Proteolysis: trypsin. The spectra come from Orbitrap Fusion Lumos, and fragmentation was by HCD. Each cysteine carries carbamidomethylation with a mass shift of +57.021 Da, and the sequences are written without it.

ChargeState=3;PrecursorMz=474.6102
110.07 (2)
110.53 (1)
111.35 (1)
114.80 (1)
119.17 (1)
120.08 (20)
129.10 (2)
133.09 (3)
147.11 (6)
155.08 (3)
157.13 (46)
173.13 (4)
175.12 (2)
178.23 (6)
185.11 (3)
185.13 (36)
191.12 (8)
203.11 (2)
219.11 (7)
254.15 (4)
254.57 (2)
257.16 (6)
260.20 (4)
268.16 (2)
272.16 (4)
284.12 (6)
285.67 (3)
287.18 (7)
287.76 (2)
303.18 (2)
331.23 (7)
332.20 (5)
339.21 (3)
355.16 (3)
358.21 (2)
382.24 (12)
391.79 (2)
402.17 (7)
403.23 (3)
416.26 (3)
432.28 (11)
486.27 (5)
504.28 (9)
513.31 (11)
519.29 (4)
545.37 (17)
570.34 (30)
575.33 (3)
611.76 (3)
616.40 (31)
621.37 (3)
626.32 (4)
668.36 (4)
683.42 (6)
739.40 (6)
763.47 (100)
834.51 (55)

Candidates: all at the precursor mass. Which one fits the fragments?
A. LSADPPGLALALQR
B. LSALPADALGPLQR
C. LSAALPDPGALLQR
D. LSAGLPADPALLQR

(B)
For the b and y ions, the match counts are 4 for A, 12 for B, 5 for C and 4 for D.

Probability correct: 0.98
What each peak is: 173.13 -> a2; 175.12 -> y1; 254.15 -> b3-H2O; 257.16 -> y4^2; 272.16 -> b3; 285.67 -> y5^2; 303.18 -> y2; 416.26 -> y3; 513.31 -> y4; 519.29 -> y10^2; 570.34 -> y5; 668.36 -> b7; 683.42 -> y6; 739.40 -> b8
Another precursor seems to contribute: IAFAITAIK, charge 2, m/z 474.30; its peaks: 147.11 -> y1; 185.13 -> b2; 260.20 -> y2; 331.23 -> y3; 332.20 -> b3; 403.23 -> b4; 432.28 -> y4; 616.40 -> y6; 763.47 -> y7; 834.51 -> y8